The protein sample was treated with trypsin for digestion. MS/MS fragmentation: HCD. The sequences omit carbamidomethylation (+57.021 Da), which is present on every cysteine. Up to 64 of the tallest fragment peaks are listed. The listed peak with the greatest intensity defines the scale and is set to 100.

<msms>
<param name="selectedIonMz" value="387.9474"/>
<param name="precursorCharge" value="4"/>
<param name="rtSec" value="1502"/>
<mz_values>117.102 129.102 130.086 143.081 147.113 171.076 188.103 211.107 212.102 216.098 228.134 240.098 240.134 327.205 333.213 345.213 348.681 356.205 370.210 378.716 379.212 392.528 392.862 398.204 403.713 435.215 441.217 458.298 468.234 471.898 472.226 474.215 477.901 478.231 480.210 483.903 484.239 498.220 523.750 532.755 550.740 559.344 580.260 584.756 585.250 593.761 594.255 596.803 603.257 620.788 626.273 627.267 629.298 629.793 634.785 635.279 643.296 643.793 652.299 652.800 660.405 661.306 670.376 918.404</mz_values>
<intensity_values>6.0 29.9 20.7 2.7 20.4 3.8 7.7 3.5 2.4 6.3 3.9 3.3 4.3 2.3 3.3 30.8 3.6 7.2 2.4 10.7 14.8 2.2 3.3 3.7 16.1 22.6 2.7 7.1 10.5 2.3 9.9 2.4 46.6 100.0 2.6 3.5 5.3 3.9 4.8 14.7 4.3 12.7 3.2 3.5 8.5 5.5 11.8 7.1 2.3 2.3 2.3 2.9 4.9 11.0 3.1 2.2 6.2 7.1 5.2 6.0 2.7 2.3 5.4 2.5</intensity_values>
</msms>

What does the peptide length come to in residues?
Its length is 13 residues.

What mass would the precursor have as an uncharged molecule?
1547.760 Da [(m/z − 1.00728) × 4].

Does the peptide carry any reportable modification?
None to report.

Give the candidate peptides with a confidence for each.
VQEKEEGRMESVK
Estimated probability: 99%

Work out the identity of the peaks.
129.102: y1-18
130.086: y1-17
147.113: y1
403.713: y7^2+
532.755: y9^2+
468.234: y8^2+
596.803: y10^2+
643.793: b11-17^2+
643.296: b11-18^2+
652.800: b11^2+ 13C
484.239: y12^3+ 13C
652.299: b11^2+
523.750: y9-18^2+
228.134: b2
398.204: y10^3+
483.903: y12^3+
211.107: b2-17
333.213: y3
441.217: y11^3+
474.215: EGRM internal

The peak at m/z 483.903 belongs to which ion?
That's y12^3+ at m/z 483.903, in other words the last 12 residues (QEKEEGRMESVK), charge 3+.

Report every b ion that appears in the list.
b2 and b11.

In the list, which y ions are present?
y1, y3, y7, y8, y9, y10, y11 and y12.